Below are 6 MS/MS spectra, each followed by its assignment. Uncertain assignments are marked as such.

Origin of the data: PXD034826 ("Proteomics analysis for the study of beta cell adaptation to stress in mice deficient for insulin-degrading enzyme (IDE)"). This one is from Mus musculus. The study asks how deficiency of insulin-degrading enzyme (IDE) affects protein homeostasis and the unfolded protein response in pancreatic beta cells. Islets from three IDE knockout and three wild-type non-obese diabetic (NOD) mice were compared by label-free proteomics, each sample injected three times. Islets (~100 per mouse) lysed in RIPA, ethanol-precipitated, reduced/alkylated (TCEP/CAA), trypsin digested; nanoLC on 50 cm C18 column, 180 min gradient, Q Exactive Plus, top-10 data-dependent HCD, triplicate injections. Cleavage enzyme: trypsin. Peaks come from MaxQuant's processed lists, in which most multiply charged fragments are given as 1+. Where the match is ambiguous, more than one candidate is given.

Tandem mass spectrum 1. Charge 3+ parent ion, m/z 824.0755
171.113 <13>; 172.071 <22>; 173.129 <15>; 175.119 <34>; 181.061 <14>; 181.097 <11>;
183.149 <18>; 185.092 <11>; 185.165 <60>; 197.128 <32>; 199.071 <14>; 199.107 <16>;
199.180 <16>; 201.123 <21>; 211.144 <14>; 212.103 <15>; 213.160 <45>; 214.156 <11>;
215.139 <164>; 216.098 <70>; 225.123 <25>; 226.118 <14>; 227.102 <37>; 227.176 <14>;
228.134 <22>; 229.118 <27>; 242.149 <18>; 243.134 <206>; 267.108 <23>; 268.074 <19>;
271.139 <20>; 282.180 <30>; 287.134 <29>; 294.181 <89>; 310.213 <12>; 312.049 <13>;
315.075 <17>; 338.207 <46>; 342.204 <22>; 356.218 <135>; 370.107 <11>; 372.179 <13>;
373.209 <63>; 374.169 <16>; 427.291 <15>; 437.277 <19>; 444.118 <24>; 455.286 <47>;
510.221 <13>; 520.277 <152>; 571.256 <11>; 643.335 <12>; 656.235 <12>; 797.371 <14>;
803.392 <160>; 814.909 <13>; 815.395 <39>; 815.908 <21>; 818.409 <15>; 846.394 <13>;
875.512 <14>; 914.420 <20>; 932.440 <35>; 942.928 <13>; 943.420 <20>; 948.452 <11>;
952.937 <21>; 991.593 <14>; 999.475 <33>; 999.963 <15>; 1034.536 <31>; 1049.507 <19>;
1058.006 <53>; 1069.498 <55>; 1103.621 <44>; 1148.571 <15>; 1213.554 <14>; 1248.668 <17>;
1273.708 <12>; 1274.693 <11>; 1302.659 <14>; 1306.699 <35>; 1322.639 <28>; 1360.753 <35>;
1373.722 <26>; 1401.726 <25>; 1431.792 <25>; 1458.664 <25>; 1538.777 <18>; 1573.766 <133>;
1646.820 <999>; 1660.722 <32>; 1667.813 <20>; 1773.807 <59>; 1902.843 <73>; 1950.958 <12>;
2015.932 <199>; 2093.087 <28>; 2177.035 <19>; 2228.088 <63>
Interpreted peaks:
* 294.181 = y2 +FK
* 520.277 = y4 +PE
* 803.392 = y7 +PGE
* 932.440 = y8 +E
* 1069.498 = y9 +H
* 1322.639 = y12 +PGV
* 1660.722 = y15 +SD[+21.9819]N
* 1773.807 = y16 +L
* 1902.843 = y17 +E
* 2015.932 = y18 +I
* 1058.006 = y19++ +V
* 2228.088 = y20 +L
* 243.134 = b2 +EL
* 356.218 = b3 +L
* 455.286 = b4 +V
* 1034.536 = b9
* 1148.571 = b10 +N
* 1302.659 = b12 +PG
* 1401.726 = b13 +V
* 1538.777 = b14 +H
* 1667.813 = b15 +E
* 1950.958 = b18 +PGE
* 2177.035 = b20 +PE
* 914.420 = y8-H2O
* 942.928 = y17-H2O++
* 943.420 = y17-NH3++
* 999.475 = y18-H2O++
* 999.963 = y18-NH3++
* 225.123 = b2-H2O
* 338.207 = b3-H2O
* 437.277 = b4-H2O
* 215.139 = a2
* 427.291 = a4
* 1373.722 = a13
* 818.409 = precursor-NH3+++
* 173.129 = int LS-CO
* 185.165 = int LV-CO
* 199.107 = int EP-CO
* 199.180 = int LL-CO
* 201.123 = int LS
* 212.103 = int NP
* 213.160 = int LV
* 227.102 = int EP
* 227.176 = int LL
* 267.108 = int HE
* 342.204 = int VIE
* 374.169 = int PEF
* 510.221 = int PGEPE
Shortlist:
1. ELLVIELSDNPGVHEPGEPEFK and a sodium ion in place of a proton (+21.982 Da), position not fixed by the fragments - 90%
Protein: Carboxypeptidase E (Cpe, Q00493); Taxon: Mus musculus; Observed mass: 2469.205 Da

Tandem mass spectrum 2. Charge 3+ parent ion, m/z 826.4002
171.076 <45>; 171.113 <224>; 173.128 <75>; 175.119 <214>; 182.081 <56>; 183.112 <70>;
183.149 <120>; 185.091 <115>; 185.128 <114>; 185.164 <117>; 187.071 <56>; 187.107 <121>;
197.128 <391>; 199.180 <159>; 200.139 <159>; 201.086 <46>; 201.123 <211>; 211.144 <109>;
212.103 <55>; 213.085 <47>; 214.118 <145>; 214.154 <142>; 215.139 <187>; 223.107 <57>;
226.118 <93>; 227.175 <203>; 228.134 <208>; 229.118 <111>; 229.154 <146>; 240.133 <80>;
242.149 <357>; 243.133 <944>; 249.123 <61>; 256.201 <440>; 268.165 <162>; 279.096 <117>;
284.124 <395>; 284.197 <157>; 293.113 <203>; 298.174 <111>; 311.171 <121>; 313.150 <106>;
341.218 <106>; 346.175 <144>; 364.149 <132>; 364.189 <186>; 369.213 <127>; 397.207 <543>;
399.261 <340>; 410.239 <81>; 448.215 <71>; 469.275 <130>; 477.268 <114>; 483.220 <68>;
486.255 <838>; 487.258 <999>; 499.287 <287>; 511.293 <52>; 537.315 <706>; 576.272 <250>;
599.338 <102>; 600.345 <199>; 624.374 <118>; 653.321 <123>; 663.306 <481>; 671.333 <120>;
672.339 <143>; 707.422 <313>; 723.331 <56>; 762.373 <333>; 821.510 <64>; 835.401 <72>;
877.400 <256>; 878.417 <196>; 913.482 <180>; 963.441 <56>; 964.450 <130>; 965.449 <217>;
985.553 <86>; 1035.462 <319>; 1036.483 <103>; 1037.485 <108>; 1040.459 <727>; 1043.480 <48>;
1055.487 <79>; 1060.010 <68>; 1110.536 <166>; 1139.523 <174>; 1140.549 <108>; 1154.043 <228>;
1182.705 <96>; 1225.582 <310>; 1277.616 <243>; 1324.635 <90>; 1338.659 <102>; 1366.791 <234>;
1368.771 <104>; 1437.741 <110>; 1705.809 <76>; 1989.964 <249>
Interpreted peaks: none
Shortlist: no peptide assigned
Observed mass: 2476.179 Da

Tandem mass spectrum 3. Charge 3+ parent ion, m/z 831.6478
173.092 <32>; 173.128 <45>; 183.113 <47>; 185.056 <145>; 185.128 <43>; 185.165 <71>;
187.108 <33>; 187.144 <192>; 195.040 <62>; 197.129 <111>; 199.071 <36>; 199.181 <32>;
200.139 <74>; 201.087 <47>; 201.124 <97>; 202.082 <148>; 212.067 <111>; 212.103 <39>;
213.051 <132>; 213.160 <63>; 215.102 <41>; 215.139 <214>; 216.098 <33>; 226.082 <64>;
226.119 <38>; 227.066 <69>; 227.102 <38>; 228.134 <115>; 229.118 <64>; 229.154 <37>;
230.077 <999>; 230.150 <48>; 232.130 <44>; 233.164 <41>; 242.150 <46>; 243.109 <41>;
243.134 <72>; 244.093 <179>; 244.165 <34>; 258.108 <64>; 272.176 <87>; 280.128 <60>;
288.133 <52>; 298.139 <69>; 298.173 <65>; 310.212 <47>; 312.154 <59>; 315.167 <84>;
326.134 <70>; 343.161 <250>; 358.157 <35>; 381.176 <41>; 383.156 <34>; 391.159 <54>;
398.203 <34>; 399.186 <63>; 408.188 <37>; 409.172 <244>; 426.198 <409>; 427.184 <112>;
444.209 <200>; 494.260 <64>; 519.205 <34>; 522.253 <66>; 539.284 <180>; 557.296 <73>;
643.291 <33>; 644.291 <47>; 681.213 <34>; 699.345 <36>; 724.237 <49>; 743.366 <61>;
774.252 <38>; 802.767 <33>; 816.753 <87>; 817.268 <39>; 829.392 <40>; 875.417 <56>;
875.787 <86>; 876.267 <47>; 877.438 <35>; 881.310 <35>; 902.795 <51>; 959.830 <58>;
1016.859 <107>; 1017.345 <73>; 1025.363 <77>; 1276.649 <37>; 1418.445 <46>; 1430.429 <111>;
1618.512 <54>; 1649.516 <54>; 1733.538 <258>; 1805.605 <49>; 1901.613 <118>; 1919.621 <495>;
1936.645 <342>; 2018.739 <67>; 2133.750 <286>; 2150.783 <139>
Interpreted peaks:
* 519.205 = y5
* 1649.516 = y16
* 1936.645 = y18 +WT
* 2150.783 = y20 +TL
* 230.077 = b2 +DN
* 343.161 = b3 +L
* 444.209 = b4 +T
* 557.296 = b5 +L
* 743.366 = b6 +W
* 244.093 = y2-H2O
* 1430.429 = y14-NH3
* 1733.538 = y17-NH3
* 1919.621 = y18-NH3
* 2133.750 = y20-NH3
* 212.067 = b2-H2O
* 213.051 = b2-NH3
* 326.134 = b3-NH3
* 426.198 = b4-H2O
* 427.184 = b4-NH3
* 539.284 = b5-H2O
* 202.082 = a2
* 315.167 = a3
* 173.092 = int AE-CO
* 187.144 = int LT-CO
* 197.129 = int LT-H2O
* 200.139 = int NL-CO
* 201.087 = int AE
* 215.139 = int LT
* 216.098 = int SAG
* 228.134 = int NL
* 258.108 = int AGE
* 288.133 = int WT
Shortlist:
1. DNLTLWTSDSAGEEC[+57.0215]DAAEGAEN with a calcium ion in place of two protons (+37.947 Da) (unlocalised) - 40%
Observed mass: 2491.922 Da

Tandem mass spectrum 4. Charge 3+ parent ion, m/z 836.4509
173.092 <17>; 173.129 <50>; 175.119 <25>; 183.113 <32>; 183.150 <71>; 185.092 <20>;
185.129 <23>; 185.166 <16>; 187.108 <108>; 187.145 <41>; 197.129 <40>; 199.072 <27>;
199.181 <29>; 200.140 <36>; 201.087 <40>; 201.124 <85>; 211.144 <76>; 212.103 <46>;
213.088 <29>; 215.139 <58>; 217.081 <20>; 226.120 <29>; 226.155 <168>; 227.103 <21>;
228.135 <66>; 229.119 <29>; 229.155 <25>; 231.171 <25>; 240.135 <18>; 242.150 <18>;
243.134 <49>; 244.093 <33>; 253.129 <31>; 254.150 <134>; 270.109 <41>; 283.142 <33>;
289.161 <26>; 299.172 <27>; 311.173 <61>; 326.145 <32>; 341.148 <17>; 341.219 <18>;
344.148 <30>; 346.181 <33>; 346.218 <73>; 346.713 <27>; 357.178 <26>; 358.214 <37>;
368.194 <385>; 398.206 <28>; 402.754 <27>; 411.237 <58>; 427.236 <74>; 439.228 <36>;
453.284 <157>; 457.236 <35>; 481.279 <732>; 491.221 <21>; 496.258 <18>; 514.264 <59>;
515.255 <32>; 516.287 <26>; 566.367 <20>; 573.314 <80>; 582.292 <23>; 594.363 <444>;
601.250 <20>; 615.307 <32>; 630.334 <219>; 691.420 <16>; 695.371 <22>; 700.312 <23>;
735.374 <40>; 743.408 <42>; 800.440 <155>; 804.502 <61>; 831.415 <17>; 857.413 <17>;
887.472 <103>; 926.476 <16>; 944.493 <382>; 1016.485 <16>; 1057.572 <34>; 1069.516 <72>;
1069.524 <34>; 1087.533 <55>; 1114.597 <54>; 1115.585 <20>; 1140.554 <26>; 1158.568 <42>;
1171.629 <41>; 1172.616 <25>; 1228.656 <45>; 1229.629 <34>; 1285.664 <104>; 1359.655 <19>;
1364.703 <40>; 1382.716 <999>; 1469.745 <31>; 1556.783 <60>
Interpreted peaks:
* 175.119 = y1 +R
* 289.161 = y3 +GG
* 346.181 = y4 +G
* 516.287 = y6 +GL
* 573.314 = y7 +G
* 630.334 = y8 +G
* 743.408 = y9 +L
* 800.440 = y10 +G
* 887.472 = y11 +S
* 944.493 = y12 +G
* 1057.572 = y13 +L
* 1114.597 = y14 +G
* 1171.629 = y15 +G
* 1228.656 = y16 +G
* 1285.664 = y17 +G
* 1382.716 = y18 +P
* 1469.745 = y19 +S
* 735.374 = y19++
* 1556.783 = y20 +S
* 254.150 = b2 +[+57.0215]-PV
* 311.173 = b3 +G
* 368.194 = b4 +G
* 481.279 = b5 +L
* 594.363 = b6 +L
* 691.420 = b7 +P
* 804.502 = b8 +L
* 926.476 = y12-H2O
* 1364.703 = y18-H2O
* 226.155 = a2
* 453.284 = a5
* 566.367 = a6
* 183.150 = int LP-CO
* 185.092 = int SP
* 211.144 = int LP
* 212.103 = int PGG
* 228.135 = int GGL
* 326.145 = int PGGGG
* 341.219 = int GGLL
* 358.214 = int PLF
* 439.228 = int PGGGGL
Shortlist:
1. [+57.0215]-PVGGLLPLFSSPGGGGLGSGLGGGLGGGR - 75%
Observed mass: 2506.331 Da

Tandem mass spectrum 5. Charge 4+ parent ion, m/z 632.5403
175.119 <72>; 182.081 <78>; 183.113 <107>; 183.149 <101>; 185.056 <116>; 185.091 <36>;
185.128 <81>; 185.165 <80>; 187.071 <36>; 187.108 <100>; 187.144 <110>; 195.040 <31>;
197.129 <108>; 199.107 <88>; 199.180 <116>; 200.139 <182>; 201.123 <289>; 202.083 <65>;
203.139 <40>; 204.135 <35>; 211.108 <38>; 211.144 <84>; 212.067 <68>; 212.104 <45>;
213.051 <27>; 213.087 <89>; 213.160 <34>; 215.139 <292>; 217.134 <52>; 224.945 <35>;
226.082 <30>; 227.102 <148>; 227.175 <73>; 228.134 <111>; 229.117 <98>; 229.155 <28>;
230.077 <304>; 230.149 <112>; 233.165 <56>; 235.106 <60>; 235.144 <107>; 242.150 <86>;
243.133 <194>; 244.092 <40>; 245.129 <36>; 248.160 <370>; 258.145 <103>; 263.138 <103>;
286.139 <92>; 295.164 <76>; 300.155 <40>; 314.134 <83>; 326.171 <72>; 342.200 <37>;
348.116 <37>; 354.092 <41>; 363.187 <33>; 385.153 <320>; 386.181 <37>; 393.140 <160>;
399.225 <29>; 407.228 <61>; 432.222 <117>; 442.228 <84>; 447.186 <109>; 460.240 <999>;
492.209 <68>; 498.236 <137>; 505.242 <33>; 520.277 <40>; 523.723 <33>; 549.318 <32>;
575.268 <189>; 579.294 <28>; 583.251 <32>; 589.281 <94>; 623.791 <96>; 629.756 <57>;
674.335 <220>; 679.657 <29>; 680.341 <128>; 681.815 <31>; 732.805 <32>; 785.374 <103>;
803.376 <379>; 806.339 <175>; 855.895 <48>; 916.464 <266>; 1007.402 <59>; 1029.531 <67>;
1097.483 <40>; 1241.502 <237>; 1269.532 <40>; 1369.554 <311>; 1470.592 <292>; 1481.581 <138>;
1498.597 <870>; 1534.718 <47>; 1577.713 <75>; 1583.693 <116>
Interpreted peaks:
* 248.160 = y2 +TK
* 363.187 = y3 +D
* 460.240 = y4 +P
* 575.268 = y5 +D
* 674.335 = y6 +V
* 803.376 = y7 +E
* 916.464 = y8 +I
* 855.895 = y15++
* 230.077 = b2 +DN
* 393.140 = b3 +Y
* 492.209 = b4 +V
* 1241.502 = b11
* 1369.554 = b12 +Q
* 1498.597 = b13 +E
* 230.149 = y2-H2O
* 442.228 = y4-H2O
* 785.374 = y7-H2O
* 212.067 = b2-H2O
* 213.051 = b2-NH3
* 1481.581 = b13-NH3
* 202.083 = a2
* 185.091 = int DP-CO
* 185.128 = int AL
* 187.108 = int VS
* 197.129 = int VP
* 199.107 = int PE-CO
* 199.180 = int II-CO
* 201.123 = int EV-CO
* 211.108 = int EV-H2O
* 213.087 = int DP
* 215.139 = int EI-CO
* 227.102 = int PE
* 227.175 = int II
* 229.117 = int EV
* 235.144 = int YV-CO
* 243.133 = int EI
* 258.145 = int VSA
* 263.138 = int YV
* 314.134 = int PDT
* 326.171 = int VPE
* 342.200 = int IEV
Shortlist:
1. DNYVPEVSALDQEIIEVDPDTK, carrying a calcium ion in place of two protons (+37.947 Da) at an undetermined site - 90%
Protein: Small ribosomal subunit protein eS17 (Rps17, P63276); Taxon: Mus musculus; Observed mass: 2526.132 Da

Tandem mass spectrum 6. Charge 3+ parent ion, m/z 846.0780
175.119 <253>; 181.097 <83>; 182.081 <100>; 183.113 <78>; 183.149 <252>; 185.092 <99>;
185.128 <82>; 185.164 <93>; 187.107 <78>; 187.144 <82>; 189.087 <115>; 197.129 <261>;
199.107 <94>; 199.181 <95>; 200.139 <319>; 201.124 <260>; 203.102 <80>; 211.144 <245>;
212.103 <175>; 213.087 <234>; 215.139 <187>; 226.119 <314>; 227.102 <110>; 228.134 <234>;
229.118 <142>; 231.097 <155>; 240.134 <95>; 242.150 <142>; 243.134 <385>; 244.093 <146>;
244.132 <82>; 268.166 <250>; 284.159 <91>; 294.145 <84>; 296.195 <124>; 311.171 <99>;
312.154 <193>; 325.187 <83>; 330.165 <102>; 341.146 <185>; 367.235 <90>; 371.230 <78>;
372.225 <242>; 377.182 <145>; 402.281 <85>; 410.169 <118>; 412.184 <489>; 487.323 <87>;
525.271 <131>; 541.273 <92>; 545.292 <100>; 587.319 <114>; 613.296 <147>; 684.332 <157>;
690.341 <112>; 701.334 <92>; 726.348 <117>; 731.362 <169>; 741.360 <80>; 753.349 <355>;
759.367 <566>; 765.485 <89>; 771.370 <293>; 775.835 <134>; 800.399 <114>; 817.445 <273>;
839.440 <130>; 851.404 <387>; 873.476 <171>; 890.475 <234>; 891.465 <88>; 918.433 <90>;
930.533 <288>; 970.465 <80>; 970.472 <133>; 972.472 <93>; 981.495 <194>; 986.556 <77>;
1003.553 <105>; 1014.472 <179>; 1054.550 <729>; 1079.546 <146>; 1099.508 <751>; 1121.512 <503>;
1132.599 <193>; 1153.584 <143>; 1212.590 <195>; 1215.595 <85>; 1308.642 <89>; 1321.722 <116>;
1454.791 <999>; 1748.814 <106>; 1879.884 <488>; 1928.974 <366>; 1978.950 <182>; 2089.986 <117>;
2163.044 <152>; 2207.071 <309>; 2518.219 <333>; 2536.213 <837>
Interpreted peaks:
* 175.119 = y1 +R
* 402.281 = y3 +VK
* 873.476 = y8
* 986.556 = y9 +I
* 1879.884 = y16
* 1978.950 = y17 +V
* 2207.071 = y19 +VE
* 231.097 = b2 +ET
* 330.165 = b3 +V
* 2089.986 = y18-H2O
* 213.087 = b2-H2O
* 312.154 = b3-H2O
* 203.102 = a2
* 2536.213 = precursor
Shortlist:
1. ETVVEVPQVTWEDIGGLEDVKR plus a calcium ion in place of two protons (+37.947 Da), site not determined - 40%
Observed mass: 2535.212 Da